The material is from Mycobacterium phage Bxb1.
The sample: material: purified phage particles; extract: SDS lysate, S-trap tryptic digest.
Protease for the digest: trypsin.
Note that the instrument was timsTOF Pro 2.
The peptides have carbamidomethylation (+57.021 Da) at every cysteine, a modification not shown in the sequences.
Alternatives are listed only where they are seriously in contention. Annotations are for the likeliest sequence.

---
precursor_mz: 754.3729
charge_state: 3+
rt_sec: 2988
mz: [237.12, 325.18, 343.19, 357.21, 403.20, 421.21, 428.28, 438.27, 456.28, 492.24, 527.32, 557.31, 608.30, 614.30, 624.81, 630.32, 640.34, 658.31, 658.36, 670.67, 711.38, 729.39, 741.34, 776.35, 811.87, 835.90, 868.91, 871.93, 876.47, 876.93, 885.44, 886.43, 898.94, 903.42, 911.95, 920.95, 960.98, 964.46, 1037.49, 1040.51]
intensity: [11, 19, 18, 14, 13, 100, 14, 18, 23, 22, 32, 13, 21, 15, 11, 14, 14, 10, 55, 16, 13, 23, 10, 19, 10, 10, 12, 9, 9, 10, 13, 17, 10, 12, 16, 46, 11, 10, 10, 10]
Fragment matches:
- 421.21: y4
- 658.36: b7
- 920.95: b19(2+)
- 527.32: b6
- 729.39: b8
- 456.28: b5
- 492.24: y5
- 325.18: b4-H2O
- 438.27: b5-H2O
- 343.19: b4
- 911.95: b19-H2O(2+)
- 357.21: ATAI internal
- 428.28: a5
- 640.34: b7-H2O
- 403.20: y4-H2O
- 885.44: b18(2+)
- 711.38: b8-H2O
- 903.42: y18(2+)
- 237.12: y2
- 960.98: b20-NH3(2+)
- 1037.49: y21-NH3(2+)
- 876.93: b18-NH3(2+)
- 876.47: b9
Rank 1: VATAIAMAFDNAALHGTNAPSAF
Probability correct: 90%
Modifications: none | Elemental formula: C100H153N27O31S | Calculated monoisotopic mass: 2260.0947 Da | Precursor mass error: +1.0 ppm | Bonds covered: 9 of 22 | Species: Mycobacterium phage | Neutral mass: 2260.097 Da | Termini: one end was not made by the enzyme | Residues whose order the peaks leave open: V1-A4, D10-N18, P20-S21, A22-F23